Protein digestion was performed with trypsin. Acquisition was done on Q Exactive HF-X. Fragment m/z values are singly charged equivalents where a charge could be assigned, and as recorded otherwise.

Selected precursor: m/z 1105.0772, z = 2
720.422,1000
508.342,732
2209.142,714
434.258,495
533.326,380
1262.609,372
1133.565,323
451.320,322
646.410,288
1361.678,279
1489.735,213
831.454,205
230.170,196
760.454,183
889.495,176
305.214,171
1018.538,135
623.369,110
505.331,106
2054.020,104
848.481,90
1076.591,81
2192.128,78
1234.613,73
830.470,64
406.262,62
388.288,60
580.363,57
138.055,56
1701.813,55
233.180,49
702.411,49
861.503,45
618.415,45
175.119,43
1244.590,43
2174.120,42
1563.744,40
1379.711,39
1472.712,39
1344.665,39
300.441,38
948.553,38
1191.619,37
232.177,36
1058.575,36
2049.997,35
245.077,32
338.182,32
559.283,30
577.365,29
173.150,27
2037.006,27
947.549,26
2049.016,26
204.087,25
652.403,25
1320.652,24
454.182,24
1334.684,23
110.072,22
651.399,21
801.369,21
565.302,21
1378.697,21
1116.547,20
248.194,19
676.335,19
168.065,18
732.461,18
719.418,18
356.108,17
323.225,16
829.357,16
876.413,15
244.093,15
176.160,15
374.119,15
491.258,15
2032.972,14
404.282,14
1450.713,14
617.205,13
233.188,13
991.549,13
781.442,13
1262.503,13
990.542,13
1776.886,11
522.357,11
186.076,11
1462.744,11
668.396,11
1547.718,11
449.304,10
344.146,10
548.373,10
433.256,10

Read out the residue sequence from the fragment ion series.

Taking the precursor at m/z 1105.0772 with its charge of 2+, we get a neutral mass of 2208.140 Da.

Beginning at water plus a proton (19.018), read the y ions from the C-terminus:
y1 451.320: +432.302 = K(+304.21)
y2 508.342: +57.022 = G
y3 623.369: +115.027 = perhaps D
y4 720.422: +97.053 = P
y5 848.481: +128.059 = Q
y6 947.549: +99.068 = V
y7 1076.591: +129.042 = E
y8 1191.619: +115.028 = D
y9 1320.652: +129.033 = E
y11 1563.744: +243.092 = a gap that could be D + Q, or E + N, or G + W
Step from the final y ion to the whole peptide (MH+): 645.40 = a gap, left open

We read the b series from the N-terminus, starting from a proton (1.007):
b1 434.258: +433.251 = E with the terminal +304.21
b2 533.326: +99.068 = V
b3 646.410: +113.084 = L/I
b4 760.454: +114.044 = N
b5 889.495: +129.041 = E
b6 1018.538: +129.043 = E
b7 1133.565: +115.027 = D
b8 1262.609: +129.044 = E
b9 1361.678: +99.069 = V
b10 1489.735: +128.057 = Q
b12 1701.813: +212.078 = a gap that could be D + P
MH+ less water exceeds the last b ion by 489.32, corresponding to a gap that could be G + K(+304.21)

The steps fix [+304.2071]-EVLNEEDEVQP[115.027 Da]GK[+304.2071], where a mass stands for residues that they leave open. L = Leu or Ile.

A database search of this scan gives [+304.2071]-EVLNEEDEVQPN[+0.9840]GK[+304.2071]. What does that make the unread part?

115.027 Da is N[+0.9840], whose residues add up to 115.027.
Calculated mass 2208.141 Da; observed 2208.140 Da.

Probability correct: 0.99
Interpreted peaks:
720.42  y_4
508.34  y_2
2209.14  parent
434.26  b_1
533.33  b_2
1262.61  b_8
1133.57  b_7
451.32  y_1
646.41  b_3
1361.68  b_9
1489.74  b_10
831.45  y_5-NH3
760.45  b_4
889.50  b_5
305.21  tag ion
1018.54  b_6
623.37  y_3
505.33  a_2
848.48  y_5
1076.59  y_7
1234.61  a_8
406.26  a_1
1701.81  b_12
702.41  y_4-H2O
861.50  a_5
618.42  a_3
1244.59  b_8-H2O
1563.74  y_11
1472.71  b_10-NH3
1191.62  y_8
1058.58  y_7-H2O
245.08  int. ED
947.55  y_6
1320.65  y_9
1116.55  b_7-NH3
732.46  a_4
356.11  int. EED-H2O
244.09  int. NE
374.12  int. EED
991.55  a_6 M+1
990.54  a_6
344.15  int. DEV